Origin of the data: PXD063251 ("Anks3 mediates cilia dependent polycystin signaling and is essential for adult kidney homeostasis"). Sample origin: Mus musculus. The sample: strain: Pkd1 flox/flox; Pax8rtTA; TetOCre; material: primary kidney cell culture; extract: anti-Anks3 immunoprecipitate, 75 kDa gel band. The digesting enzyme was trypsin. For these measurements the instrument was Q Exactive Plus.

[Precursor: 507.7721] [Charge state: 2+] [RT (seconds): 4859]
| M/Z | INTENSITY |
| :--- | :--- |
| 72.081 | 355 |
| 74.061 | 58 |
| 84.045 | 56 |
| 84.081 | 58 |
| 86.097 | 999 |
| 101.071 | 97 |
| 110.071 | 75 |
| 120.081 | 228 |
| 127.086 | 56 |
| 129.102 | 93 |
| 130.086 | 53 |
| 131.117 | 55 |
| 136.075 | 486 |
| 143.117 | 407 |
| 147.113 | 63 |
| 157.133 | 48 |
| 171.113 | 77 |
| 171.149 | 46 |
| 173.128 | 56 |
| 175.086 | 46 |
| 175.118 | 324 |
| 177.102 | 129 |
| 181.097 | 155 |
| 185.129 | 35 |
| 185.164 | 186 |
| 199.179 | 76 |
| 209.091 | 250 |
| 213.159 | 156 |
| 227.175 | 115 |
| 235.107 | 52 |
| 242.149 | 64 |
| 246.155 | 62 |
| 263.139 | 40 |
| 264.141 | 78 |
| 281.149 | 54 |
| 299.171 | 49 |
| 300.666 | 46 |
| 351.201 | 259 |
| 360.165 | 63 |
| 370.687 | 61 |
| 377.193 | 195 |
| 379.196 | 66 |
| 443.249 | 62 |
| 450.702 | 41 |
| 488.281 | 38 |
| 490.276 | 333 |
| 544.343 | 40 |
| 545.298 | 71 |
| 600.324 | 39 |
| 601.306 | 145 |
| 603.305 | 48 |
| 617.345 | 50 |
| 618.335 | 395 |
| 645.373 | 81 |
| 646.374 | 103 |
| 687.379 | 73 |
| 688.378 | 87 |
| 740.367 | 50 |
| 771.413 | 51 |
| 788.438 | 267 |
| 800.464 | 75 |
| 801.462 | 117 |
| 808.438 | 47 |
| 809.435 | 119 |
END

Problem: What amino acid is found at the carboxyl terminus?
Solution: R, arginine.

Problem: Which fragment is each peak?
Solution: y(1) 175.118 | y(2) 377.193 | y(3) 490.276 | y(4) 618.335 | y(6) 788.438 | y(7)^2 443.249 | y(2)-NH3 360.165 | y(4)-H2O 600.324 | y(4)-NH3 601.306 | y(6)-NH3 771.413 | b(2)-H2O 209.091 | b(4)-H2O 379.196 | int. GLQ 299.171 | imm(E-H2O) 84.045 | imm(L/I) 86.097 | imm(Q) 101.071

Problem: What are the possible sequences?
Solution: EPGLQIW(+15.99)R
How sure: probable
Other possibilities: none close

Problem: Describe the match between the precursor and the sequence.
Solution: The m/z should be 507.7720 in theory, so the error is +0.2 ppm.